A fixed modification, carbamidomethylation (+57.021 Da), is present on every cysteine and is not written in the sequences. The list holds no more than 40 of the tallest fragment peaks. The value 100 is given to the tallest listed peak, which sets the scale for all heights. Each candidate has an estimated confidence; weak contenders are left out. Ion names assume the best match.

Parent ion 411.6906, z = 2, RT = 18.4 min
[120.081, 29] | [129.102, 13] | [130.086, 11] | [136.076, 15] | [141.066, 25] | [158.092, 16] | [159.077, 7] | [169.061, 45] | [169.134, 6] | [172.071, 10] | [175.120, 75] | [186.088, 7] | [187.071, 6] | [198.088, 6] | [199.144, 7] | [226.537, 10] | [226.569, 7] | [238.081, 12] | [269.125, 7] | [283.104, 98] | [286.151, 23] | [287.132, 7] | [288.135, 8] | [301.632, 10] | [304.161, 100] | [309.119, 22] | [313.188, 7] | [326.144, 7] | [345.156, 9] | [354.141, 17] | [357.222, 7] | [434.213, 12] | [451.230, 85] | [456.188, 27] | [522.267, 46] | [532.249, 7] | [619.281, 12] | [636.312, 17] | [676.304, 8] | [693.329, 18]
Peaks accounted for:
- 175.120: y1
- 304.161: y2
- 451.230: y3
- 522.267: y4
- 636.312: y5
- 693.329: y6
- 187.071: b2
- 158.092: y1-NH3
- 286.151: y2-H2O
- 287.132: y2-NH3
- 619.281: y5-NH3
- 676.304: y6-NH3
- 169.061: b2-H2O
- 283.104: b3-H2O
- 354.141: b4-H2O
- 159.077: a2
- 172.071: internal GN
- 186.088: internal NA
- 120.081: imm(F)
Putative peptide: EGNAFER [0.99]
Modifications: none; Chemical formula: C34H51N11O13; Calculated monoisotopic mass: 821.3668 Da; Cleavages seen: 6 of 6; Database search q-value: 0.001; Taxon: Fervidobacterium changbaicum

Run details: Sample: Fervidobacterium changbaicum. Protein digestion was performed with trypsin. Acquisition instrument: Orbitrap Exploris 480.